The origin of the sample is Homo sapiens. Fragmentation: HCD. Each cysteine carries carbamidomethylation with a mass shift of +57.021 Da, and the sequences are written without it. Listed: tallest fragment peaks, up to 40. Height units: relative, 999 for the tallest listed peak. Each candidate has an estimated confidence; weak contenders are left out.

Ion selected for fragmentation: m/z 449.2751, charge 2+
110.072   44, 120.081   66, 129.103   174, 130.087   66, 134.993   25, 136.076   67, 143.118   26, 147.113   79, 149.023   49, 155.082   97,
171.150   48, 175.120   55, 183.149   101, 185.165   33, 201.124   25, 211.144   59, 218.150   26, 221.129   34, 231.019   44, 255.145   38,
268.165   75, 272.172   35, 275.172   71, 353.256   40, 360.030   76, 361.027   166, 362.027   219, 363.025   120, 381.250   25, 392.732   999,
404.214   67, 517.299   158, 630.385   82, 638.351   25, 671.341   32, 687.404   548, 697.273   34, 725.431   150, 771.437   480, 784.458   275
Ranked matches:
- LPGIIEGAK (0.99)
Mods: none
Formula: C41H72N10O12
Calculated monoisotopic mass: 896.5331 Da
Protein: Developmentally-regulated GTP-binding protein 1 (DRG1, Q9Y295)
Residues: 118-126
Order taken from the database: none
Marked peaks:
| m/z | ion |
|---|---|
| 129.10 | y1-H2O |
| 130.09 | y1-NH3 |
| 147.11 | y1 |
| 155.08 | int PG |
| 183.15 | a2 |
| 201.12 | y2-NH3 |
| 211.14 | b2 |
| 218.15 | y2 |
| 268.17 | b3 |
| 275.17 | y3 |
| 353.26 | a4 |
| 381.25 | b4 |
| 392.73 | y8²⁺ |
| 404.21 | y4 |
| 517.30 | y5 |
| 630.39 | y6 |
| 687.40 | y7 |
| 784.46 | y8 |